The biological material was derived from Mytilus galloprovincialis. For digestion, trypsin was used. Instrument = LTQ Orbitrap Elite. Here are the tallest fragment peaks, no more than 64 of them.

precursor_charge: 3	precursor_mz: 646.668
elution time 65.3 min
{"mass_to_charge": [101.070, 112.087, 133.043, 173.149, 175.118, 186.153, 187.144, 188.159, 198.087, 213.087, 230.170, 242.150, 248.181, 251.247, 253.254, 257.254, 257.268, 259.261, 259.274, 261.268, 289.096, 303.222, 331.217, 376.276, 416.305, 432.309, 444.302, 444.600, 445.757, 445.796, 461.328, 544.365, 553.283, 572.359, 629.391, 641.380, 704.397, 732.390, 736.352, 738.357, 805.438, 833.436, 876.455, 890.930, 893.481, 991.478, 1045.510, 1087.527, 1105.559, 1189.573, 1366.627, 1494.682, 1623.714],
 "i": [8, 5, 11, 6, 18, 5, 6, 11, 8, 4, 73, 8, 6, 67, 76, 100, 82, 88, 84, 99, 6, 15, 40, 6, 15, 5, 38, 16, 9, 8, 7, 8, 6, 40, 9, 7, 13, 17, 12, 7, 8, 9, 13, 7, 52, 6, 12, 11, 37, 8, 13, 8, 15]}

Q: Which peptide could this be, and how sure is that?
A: (tmt)-TIQC(cam)TPDSC(cam)NK(tmt)R (high, 99%)

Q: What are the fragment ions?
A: 175.118 y1; 893.481 y5; 1105.559 y7; 553.283 y7²⁺; 1366.627 y9; 1494.682 y10; 331.217 b1; 444.302 b2; 572.359 b3; 732.390 b4; 833.436 b5; 1045.510 b7; 629.391 y3-NH3; 876.455 y5-NH3; 991.478 y6-NH3; 1189.573 y8-NH3; 303.222 a1; 416.305 a2; 544.365 a3; 704.397 a4; 805.438 a5; 101.070 imm. Q; 112.087 imm. R-NH3; 133.043 imm. C(cam); 230.170 tag ion

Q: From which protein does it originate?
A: Protein crumbs (MGAL_10B074294, A0A8B6GB06), residues 1242 to 1253.

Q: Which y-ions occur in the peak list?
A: y1, y5, y7, y9 and y10.

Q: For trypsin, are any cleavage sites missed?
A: Yes, 1; the enzyme did not cut after K11.